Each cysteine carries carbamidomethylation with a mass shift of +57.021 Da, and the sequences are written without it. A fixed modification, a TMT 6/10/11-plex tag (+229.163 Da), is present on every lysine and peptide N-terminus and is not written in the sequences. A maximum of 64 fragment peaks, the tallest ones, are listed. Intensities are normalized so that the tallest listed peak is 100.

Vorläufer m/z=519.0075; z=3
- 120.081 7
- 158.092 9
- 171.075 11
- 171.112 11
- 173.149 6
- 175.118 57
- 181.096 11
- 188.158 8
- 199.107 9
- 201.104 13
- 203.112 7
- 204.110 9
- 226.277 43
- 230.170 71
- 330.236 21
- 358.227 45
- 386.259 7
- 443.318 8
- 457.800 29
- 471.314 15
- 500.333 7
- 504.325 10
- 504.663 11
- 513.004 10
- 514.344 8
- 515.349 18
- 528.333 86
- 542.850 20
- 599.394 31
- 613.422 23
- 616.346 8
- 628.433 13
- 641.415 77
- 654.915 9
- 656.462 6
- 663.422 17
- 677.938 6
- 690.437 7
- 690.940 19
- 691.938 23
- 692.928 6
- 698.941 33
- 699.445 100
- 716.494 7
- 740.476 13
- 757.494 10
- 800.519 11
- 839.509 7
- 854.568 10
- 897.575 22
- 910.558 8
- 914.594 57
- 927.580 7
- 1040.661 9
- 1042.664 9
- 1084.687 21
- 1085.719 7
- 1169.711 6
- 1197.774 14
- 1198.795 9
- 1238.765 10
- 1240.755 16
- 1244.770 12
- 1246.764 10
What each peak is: y1-17 at 158.092; int(LG) at 171.112; y1 at 175.118; int(PT-18) at 181.096; int(PT) at 199.107; cleaved tag at 230.170; a1 at 330.236; b1 at 358.227; a2 at 443.318; y6^2+ at 457.800; b2 at 471.314; a3 at 500.333; precursor-18^3+ at 513.004; y7^2+ at 514.344; y2-17 at 515.349; b3 at 528.333; y8^2+ at 542.850; y9^2+ at 599.394; a4 at 613.422; y3-17 at 628.433; b4 at 641.415; b9^2+ at 690.940; y4 at 716.494; y5-17 at 800.519; b6 at 839.509; y6-17 at 897.575; b7 at 910.558; y6 at 914.594; y8 at 1084.687; y9 at 1197.774
Sequences that fit:
- QLGLPTALKR (99%)
Mods: only the fixed ones
Elemental formula: C65[13C]8H129N17[15N]2O17
Precursor error: -1.0 ppm
Matched intensity: 61%
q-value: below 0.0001

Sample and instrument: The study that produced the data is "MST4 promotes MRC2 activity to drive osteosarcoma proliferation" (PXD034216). The origin of the sample is Homo sapiens. Conditions of this sample: strain: SaOS-2; material: osteosarcoma cells; tmt mix: MST4 overexpression and empty vector control, three replicates each. Enzyme: trypsin. Spectra from Orbitrap Fusion, fragmentation method HCD.